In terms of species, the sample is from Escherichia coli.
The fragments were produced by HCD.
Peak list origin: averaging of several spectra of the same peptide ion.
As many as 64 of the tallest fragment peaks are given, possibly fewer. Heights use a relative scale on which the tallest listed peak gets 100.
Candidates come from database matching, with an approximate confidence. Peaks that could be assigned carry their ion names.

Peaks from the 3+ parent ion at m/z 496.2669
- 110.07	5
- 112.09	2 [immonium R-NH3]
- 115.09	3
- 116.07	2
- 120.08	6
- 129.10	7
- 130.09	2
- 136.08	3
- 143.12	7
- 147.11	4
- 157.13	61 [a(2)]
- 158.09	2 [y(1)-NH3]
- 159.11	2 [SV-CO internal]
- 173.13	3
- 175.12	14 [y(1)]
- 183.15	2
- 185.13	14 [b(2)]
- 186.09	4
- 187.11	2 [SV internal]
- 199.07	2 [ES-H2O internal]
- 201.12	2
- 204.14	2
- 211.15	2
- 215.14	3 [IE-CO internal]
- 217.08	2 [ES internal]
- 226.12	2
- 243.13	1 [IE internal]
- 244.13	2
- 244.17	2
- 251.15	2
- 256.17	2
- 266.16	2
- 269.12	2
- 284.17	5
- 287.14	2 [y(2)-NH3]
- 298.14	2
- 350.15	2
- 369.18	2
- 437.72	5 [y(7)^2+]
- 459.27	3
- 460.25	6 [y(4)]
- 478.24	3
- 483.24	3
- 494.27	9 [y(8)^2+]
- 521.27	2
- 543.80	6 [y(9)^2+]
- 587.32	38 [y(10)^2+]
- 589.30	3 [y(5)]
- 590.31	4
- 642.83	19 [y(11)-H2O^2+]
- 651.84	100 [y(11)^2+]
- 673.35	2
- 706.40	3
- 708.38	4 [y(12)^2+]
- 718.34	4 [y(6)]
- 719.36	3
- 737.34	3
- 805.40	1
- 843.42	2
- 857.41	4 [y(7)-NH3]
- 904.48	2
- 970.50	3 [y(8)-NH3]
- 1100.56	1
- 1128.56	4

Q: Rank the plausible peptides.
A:
#1 AIESVIREEGVER (confidence 99%)

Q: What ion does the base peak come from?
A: m/z 651.84 is assigned as y(11)^2+, that is, the last 11 residues (ESVIREEGVER), charge 2+.

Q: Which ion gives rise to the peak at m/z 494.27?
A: m/z 494.27 represents y(8)^2+, namely the last 8 residues (IREEGVER), charge 2+.

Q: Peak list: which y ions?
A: y1, y4, y5, y6, y7, y8, y9, y10, y11 and y12.

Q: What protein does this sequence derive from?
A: Pyruvate dehydrogenase E1 component (aceE, P0AFG8), residues 20 to 32.